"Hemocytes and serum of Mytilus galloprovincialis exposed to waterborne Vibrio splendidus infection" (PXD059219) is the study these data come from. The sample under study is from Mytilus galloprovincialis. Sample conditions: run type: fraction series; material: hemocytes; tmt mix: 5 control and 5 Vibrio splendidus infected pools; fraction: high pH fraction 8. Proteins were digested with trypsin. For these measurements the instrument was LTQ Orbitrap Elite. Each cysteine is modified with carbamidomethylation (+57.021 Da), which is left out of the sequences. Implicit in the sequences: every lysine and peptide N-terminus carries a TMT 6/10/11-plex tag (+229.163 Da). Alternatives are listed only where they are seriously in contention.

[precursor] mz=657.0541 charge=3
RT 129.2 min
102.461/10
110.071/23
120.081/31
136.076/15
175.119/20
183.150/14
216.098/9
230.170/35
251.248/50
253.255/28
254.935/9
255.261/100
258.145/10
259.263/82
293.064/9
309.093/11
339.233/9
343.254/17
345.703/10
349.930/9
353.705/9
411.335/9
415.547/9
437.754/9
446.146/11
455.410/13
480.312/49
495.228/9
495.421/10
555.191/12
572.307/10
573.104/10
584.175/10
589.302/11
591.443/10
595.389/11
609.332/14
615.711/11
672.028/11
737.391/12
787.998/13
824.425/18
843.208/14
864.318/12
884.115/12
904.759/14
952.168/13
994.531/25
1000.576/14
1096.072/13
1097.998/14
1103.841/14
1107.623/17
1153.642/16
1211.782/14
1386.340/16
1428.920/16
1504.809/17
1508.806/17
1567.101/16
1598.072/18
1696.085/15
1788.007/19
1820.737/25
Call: LHITAPIGLSQGYLTR
Confidence: high, 99%
PTMs: only the fixed ones
Calculated monoisotopic mass: 1968.1359 Da
Mass error: +2.3 ppm
Matched intensity: 22%
Cleavages seen: 8 of 15
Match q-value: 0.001
Protein: RRM domain-containing protein (MGAL_10B062529, A0A8B6EXY4)
Protein's organism: Mytilus galloprovincialis
Neutral mass: 1968.140 Da
Assignments: {"Imm-H": 110.071, "Imm-Y": 136.076, "y1": 175.119, "tag ion": 230.170, "b1": 343.254, "b2": 480.312, "y5": 609.332, "y6": 737.391, "y7": 824.425, "y9": 994.531, "y10": 1107.623}